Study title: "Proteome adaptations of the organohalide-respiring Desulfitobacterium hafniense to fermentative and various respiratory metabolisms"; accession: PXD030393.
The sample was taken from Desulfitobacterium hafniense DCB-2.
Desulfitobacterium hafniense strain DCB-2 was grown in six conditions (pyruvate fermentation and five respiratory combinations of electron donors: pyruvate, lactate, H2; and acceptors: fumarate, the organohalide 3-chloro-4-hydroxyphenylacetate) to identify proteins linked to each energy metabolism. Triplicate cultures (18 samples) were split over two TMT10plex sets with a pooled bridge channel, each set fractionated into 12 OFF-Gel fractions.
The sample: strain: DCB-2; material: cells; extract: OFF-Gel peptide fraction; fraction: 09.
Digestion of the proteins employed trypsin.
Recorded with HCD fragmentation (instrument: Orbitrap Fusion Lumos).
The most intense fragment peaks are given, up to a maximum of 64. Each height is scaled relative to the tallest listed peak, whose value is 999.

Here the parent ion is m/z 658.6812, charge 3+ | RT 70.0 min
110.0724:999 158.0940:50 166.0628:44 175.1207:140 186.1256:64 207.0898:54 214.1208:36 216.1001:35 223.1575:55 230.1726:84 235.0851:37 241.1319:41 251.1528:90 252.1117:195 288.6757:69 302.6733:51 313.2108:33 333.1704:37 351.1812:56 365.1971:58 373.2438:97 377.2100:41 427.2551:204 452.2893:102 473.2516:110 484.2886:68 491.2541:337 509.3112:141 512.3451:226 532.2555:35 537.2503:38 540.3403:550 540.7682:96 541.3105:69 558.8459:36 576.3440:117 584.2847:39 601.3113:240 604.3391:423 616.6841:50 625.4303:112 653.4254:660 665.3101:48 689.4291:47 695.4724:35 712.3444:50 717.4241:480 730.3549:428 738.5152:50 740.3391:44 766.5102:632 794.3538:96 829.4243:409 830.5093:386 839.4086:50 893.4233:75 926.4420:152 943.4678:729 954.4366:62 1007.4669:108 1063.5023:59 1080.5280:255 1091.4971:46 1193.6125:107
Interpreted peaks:
H immonium: 110.0724
y8-CH4SO: 943.4678
b4-CH4SO: 653.4254
b5-CH4SO: 766.5102
b3-CH4SO: 540.3403
b4: 717.4241
y6-CH4SO: 730.3549
b3: 604.3391
y7-CH4SO: 829.4243
b5: 830.5093
b2: 491.2541
y9-CH4SO: 1080.5280
y5-CH4SO: 601.3113
b2-CH4SO: 427.2551
y1: 175.1207
a3: 576.3440
y4-CH4SO: 473.2516
y8: 1007.4669
y10-CH4SO: 1193.6125
y6: 794.3538
cleaved tag: 230.1726
y7: 893.4233
b7++: 541.3105
b6++: 484.2886
internal LHN: 365.1971
internal HNV: 351.1812
y1-NH3: 158.0940
y5: 665.3101
a4: 689.4291
b1: 377.2100
y4: 537.2503
Candidates:
1. [TMT6plex]-M[Oxidation]NLILHNVEQSQM[Oxidation]R (prob. 0.99)
Modified residues: a TMT 6/10/11-plex tag on the N-terminus, oxidation on M1 and oxidation on M13
Calculated monoisotopic mass: 1973.0026 Da
Bonds covered: 11 of 13
Protein's organism: Desulfitobacterium hafniense
Neutral mass: 1973.022 Da